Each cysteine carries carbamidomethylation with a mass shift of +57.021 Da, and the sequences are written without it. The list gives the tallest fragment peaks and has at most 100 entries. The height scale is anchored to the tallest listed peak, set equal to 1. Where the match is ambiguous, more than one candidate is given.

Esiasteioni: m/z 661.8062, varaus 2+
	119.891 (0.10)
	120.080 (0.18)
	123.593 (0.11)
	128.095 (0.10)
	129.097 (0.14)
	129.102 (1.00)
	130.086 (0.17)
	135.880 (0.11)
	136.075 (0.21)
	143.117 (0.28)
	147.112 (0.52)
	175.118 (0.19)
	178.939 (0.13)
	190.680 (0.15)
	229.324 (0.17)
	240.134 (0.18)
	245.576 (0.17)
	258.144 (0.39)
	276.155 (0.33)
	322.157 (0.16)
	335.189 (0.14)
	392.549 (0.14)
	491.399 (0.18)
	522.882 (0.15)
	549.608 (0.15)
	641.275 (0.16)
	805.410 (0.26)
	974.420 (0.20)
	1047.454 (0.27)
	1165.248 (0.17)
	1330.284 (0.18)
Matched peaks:
- 147.112: y1 +K
- 276.155: y2 +E
- 641.275: y5 +SYD
- 974.420: y7 +WF
- 1047.454: b8
- 129.102: y1-H2O
- 130.086: y1-NH3
- 258.144: y2-H2O
- 120.080: immonium F
- 136.075: immonium Y
Sequence: KGYWFSYDEK [90%]
Mods: none
Elemental formula: C64H83N13O18
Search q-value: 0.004
Protein: Peptidyl-prolyl cis-trans isomerase (gldI, A5FHC1)
Organism: Flavobacterium johnsoniae
Neutral mass: 1321.598 Da

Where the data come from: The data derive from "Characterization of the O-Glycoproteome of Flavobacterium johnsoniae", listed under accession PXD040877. Taxon: Flavobacterium johnsoniae UW101. Experimental condition: strain: UW101; extract: SDS-PAGE gel bands, trypsin digest. Proteins were proteolysed with trypsin. Instrument: Orbitrap Fusion Lumos.